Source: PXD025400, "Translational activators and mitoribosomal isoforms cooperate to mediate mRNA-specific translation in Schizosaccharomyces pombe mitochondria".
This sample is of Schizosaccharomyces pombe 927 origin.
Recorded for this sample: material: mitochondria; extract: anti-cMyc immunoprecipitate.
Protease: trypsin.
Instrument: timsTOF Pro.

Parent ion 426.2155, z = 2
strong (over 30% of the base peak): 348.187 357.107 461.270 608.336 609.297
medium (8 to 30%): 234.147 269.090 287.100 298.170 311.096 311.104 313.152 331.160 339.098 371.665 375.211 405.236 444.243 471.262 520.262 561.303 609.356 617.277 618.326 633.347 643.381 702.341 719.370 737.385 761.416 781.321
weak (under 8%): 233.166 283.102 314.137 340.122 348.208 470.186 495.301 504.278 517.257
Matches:
* NEFLNSK - 99%
Formula: C37H58N10O13
Monoisotopic mass: 850.4185 Da
Precursor mass error: -2.4 ppm
Intensity explained: 43%
Bonds covered: 5 of 6
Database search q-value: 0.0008
From protein: Cytochrome b-c1 complex subunit 8 (qcr8, P50523)
Location: 78-84
Precursor neutral mass: 850.416 Da
Order taken from the database: S6-K7
Annotation: 234.147 is y2, 331.160 is y3-NH3, 348.187 is y3, 444.243 is y4-NH3, 461.270 is y4, 608.336 is y5, 719.370 is y6-H2O, 737.385 is y6